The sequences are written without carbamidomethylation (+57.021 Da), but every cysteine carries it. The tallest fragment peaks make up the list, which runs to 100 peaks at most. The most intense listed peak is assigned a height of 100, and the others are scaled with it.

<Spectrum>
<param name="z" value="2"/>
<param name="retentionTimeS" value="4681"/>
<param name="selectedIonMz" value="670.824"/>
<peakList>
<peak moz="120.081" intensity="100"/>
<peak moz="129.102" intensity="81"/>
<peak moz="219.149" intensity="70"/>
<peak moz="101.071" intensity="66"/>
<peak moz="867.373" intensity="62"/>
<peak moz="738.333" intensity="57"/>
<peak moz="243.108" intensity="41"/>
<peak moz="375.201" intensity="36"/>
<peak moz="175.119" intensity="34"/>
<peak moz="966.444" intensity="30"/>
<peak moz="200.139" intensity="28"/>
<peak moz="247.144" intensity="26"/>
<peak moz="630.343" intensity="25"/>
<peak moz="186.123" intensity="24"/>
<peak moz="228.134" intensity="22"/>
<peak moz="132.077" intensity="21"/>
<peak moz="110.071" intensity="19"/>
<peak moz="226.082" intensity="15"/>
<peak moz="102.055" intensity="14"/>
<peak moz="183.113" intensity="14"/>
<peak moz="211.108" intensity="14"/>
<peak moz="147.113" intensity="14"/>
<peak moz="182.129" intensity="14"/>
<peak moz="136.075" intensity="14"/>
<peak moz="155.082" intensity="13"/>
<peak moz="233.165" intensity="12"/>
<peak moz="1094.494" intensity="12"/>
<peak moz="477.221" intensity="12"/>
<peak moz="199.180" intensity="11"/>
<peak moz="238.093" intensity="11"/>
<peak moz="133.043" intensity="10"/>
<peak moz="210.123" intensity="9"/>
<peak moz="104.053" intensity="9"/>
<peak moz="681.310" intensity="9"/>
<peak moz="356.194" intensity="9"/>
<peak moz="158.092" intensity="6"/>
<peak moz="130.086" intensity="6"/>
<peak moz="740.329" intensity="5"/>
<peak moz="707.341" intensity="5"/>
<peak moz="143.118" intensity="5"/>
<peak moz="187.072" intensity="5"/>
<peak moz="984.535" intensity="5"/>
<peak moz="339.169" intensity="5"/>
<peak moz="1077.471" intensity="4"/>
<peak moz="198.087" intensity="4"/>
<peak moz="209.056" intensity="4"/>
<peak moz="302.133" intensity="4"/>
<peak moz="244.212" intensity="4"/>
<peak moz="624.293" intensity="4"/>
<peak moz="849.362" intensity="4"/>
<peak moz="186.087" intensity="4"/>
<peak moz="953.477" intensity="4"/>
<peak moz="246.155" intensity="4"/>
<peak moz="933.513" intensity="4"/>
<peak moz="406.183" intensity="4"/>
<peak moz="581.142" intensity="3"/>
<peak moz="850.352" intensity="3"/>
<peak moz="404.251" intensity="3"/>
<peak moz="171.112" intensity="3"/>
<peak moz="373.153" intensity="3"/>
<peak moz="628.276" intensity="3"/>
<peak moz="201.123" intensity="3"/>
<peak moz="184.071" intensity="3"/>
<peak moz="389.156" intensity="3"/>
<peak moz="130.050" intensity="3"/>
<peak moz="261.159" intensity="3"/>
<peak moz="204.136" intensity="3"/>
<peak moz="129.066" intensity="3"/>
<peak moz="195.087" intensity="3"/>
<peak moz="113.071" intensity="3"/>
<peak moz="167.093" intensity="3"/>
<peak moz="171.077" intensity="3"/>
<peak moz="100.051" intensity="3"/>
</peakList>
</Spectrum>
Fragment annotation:
* 175.119 = y1 +R
* 246.155 = y2 +A
* 406.183 = y3 +C
* 477.221 = y4 +A
* 624.293 = y5 +F
* 681.310 = y6 +G
* 738.333 = y7 +G
* 867.373 = y8 +E
* 966.444 = y9 +V
* 1094.494 = y10 +Q
* 247.144 = b2 +FV
* 375.201 = b3 +Q
* 158.092 = y1-NH3
* 389.156 = y3-NH3
* 849.362 = y8-H2O
* 850.352 = y8-NH3
* 1077.471 = b10-H2O
* 219.149 = a2
* 187.072 = internal EG
* 200.139 = internal VQ-CO
* 228.134 = internal VQ
* 101.071 = Imm-Q
* 102.055 = Imm-E
* 120.081 = Imm-F
* 133.043 = Imm-C(cam)
Likeliest peptide: FVQVEGGFACAR
Estimated probability: 99%
Modifications: only the fixed ones | Elemental formula: C59H89N17O17S | Monoisotopic mass: 1339.6343 Da | Explained intensity: 57% | Backbone bonds with an ion: 10 of 11
Apparently also in the isolation window: NQISGPIPESLGK (2+), giving y1 147.113, y2 204.136, b2 243.108, b3 356.194, y4 404.251, y6 630.343, y10 984.535

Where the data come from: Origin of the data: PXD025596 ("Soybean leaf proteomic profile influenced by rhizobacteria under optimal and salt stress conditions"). This one is from Glycine max. Recorded for this sample: material: leaf; setting: growth chamber, vermiculite; time: 28 days after planting. Proteolysis was carried out with trypsin. Instrument | Q Exactive HF.